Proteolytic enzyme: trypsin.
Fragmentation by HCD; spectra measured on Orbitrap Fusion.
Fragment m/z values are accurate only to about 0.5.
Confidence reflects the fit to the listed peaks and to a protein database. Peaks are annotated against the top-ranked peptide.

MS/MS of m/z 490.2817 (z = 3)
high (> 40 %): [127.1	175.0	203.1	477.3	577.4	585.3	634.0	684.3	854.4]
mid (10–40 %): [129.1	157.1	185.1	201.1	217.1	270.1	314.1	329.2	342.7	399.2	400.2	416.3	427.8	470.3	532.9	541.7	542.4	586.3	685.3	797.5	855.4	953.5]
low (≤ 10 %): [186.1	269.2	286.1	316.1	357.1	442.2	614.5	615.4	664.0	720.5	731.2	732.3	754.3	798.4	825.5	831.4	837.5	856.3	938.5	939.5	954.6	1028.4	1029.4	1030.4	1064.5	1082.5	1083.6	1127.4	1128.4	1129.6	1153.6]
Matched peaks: 175.0 [y1 +R], 329.2 [y3 +PG], 400.2 [y4 +A], 201.1 [y4^2+], 585.3 [y6 +GK], 684.3 [y7 +V], 342.7 [y7^2+], 797.5 [y8 +L], 399.2 [y8^2+], 854.4 [y9 +G], 427.8 [y9^2+], 953.5 [y10 +V], 477.3 [y10^2+], 1082.5 [y11 +E], 541.7 [y11^2+], 1153.6 [y12 +A], 577.4 [y12^2+], 634.0 [y13^2+ +L], 203.1 [b2 +AM], 316.1 [b3 +L], 157.1 [y1-H2O], 837.5 [y9-NH3], 532.9 [y11-H2O^2+], 586.3 [y6 13C], 685.3 [y7 13C], 798.4 [y8 13C], 855.4 [y9 13C], 954.6 [y10 13C], 1083.6 [y11 13C]
Putative peptide: AMLAEVGLVGKAPGR
ID confidence: 99%
Elemental formula: C64H113N19O18S | Monoisotopic mass: 1467.8232 Da | Mass error: +0.1 ppm | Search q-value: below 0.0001 | Observed mass: 1467.823 Da | Residues the ladder does not order: A1-M2, G10-K11, P13-G14